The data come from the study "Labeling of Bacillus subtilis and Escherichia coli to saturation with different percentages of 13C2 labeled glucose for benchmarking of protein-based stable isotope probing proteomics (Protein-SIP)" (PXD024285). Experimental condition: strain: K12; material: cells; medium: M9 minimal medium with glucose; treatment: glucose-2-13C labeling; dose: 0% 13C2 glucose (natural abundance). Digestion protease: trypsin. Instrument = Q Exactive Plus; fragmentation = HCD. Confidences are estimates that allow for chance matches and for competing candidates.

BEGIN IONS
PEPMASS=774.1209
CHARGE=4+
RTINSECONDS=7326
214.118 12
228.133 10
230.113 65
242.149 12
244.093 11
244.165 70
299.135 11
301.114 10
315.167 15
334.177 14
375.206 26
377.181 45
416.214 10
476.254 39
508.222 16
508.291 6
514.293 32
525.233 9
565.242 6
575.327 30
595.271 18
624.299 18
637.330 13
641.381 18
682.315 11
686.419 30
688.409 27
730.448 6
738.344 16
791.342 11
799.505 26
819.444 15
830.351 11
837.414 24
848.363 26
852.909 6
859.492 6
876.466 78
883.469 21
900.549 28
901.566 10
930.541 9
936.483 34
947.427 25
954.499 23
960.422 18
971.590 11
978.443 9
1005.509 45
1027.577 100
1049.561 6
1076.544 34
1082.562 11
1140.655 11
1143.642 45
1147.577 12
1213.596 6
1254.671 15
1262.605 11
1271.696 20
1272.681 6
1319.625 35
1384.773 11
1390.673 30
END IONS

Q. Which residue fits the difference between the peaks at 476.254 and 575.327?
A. That is a gap of 99.073, so it matches valine (V) (residue mass 99.068).

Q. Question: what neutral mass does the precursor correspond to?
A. 3092.454 Da, the result of (m/z minus 1.00728) times 4.

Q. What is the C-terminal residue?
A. Lysine, i.e. K.

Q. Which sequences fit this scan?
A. TQFMGPEGVGNASLSNIAGDAAEGMLVTMPK (near certain, 99%)

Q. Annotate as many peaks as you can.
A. y8 at 876.466, y2 at 244.165, b2 at 230.113, b3 at 377.181, y9 at 1005.509, y4 at 476.254, y13 at 1319.625, y10 at 1076.544, y5 at 575.327, y14 at 1390.673, y6 at 688.409, y3 at 375.206, b8 at 848.363, b9 at 947.427, b4 at 508.222, y7 at 819.444, internal LSN at 315.167, y11 at 1147.577, internal GVG at 214.118, internal IAG at 242.149, internal AGD at 244.093, b8-H2O at 830.351, b7 at 791.342, y12 at 1262.605, internal NI at 228.133, y17^2+ at 852.909, b5 at 565.242
Probable second peptide in the scan: VVYDFVNVIQGDATLNQALIK [z=3] - b5 at 624.299, y6 at 686.419, y7 at 799.505, b7 at 837.414, y8 at 900.549, b8 at 936.483, y9 at 971.590, b9 at 1049.561, y11 at 1143.642, y12 at 1271.696, y13 at 1384.773